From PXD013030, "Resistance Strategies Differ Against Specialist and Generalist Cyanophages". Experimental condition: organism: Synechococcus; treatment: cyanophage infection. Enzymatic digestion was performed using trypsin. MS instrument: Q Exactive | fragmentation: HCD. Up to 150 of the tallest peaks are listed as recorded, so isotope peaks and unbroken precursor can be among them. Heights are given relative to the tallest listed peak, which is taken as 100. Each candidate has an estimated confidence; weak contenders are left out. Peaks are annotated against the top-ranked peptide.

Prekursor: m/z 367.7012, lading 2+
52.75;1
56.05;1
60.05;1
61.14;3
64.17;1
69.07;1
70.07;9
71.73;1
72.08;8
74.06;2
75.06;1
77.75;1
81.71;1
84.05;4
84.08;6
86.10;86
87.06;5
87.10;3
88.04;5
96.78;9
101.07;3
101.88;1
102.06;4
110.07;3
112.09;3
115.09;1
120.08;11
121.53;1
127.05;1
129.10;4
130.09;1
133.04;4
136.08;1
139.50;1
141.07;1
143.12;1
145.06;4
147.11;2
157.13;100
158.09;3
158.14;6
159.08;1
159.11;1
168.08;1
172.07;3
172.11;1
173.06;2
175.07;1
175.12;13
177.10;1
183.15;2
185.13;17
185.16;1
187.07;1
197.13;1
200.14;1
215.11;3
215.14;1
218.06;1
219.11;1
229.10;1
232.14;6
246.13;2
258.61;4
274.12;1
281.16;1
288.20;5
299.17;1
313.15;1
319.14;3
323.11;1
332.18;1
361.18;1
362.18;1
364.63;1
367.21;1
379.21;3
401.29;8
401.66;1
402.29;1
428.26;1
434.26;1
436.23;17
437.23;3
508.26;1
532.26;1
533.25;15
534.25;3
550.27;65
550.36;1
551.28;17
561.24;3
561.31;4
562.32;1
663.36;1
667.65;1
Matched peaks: a_2 at 157.13 | immonium L/I at 86.10 | y_5 at 550.27 | y_5 isotope at 551.28 | y_4 at 436.23 | b_2 at 185.13 | y_5-NH3 at 533.25 | y_1 at 175.12 | immonium F at 120.08 | a_2 isotope at 158.14 | y_2 at 232.14 | immonium N at 87.06 | immonium L/I isotope at 87.10 | y_2-NH3 at 215.11 | y_3 at 379.21 | y_1-NH3 at 158.09 | immonium R-NH3 at 112.09 | y_5-NH3 isotope at 534.25 | internal-NGF at 319.14 | internal-NG at 172.07 | y_4 isotope at 437.23 | b_3-H2O at 281.16 | b_3 at 299.17 | y_6 at 663.36 | y_3-NH3 at 362.18 | y_6++ at 332.18
Sequence: AINGFGR (0.99)
Molecular formula: C32H51N11O9
Explained intensity: 73%
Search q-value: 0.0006
Measured neutral mass: 733.388 Da
Stretches of unproven order: none